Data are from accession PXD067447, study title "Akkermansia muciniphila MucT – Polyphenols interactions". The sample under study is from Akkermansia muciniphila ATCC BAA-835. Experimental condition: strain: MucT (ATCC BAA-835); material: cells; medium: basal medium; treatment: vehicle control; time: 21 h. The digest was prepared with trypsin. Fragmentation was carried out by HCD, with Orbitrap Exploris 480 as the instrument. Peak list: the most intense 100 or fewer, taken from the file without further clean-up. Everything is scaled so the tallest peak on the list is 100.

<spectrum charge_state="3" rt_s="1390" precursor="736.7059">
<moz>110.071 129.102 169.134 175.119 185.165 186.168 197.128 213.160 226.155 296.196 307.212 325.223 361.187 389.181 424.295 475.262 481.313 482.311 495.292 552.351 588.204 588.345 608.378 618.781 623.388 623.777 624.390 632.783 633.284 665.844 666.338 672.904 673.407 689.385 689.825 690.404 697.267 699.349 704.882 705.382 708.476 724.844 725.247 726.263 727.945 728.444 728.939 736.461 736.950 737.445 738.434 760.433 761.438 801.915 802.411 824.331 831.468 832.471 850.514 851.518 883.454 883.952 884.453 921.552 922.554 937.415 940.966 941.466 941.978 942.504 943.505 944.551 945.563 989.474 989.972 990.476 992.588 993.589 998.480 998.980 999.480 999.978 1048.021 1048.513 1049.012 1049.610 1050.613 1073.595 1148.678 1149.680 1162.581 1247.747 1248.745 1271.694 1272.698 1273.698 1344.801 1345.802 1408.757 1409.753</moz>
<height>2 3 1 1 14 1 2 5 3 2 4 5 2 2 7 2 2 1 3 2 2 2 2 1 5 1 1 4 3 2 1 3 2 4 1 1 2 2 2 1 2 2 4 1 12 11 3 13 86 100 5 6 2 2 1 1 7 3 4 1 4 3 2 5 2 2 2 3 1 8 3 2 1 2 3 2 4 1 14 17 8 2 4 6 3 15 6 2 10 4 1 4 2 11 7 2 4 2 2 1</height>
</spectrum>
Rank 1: IVDDYGHHPTEIAATLQTAR
Confidence: confident
Modifications: none
Elemental formula: C96H150N28O32
Calculated mass: 2207.0971 Da
Precursor error: -0.6 ppm
Share of listed intensity explained: 28%
Bonds covered: 14 of 19
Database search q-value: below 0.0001
Protein: Multifunctional fusion protein (murB, B2UPW2)
Species: Akkermansia muciniphila
Order not fixed by the main ion series: G6-H7, P9-T10, A14-T15, Q17-A19
Fragment annotation:
ion	m/z
y1	175.12
y4	475.26
y5	588.35
y7	760.43
y8	831.47
y9	944.55
y10	1073.60
y12	1271.69
y13	1408.76
y13 2+	704.88
y15 2+	801.92
y16 2+	883.45
y17 2+	940.97
y18 2+	998.48
y19 2+	1048.02
b2	213.16
b8	937.42
b11 2+	632.78
b13 2+	724.84
y18-H2O 2+	989.47
y18-NH3 2+	989.97
b11-H2O 2+	623.78
a2	185.17
immonium H	110.07
a2 isotope	186.17
b11 2+ isotope	633.28
y13 2+ isotope	705.38
y7 isotope	761.44
y15 2+ isotope	802.41
y8 isotope	832.47
y16 2+ isotope	883.95
y16 2+ 2nd isotope	884.45
y17 2+ isotope	941.47
y9 isotope	945.56
y18-NH3 2+ isotope	990.48
y18 2+ isotope	998.98
y18 2+ 2nd isotope	999.48
y18 2+ 3rd isotope	999.98
y12 isotope	1272.70
y12 2nd isotope	1273.70
y13 isotope	1409.75
Apparently also in the isolation window: KPVVGAAIPGTPLPR (2+), giving b2 226.16, b3 325.22, b5 481.31, y4 482.31, b6 552.35, b7 623.39, y8 850.51, y9 921.55, y10 992.59, y11 1049.61, y12 1148.68, y13 1247.75, y14 1344.80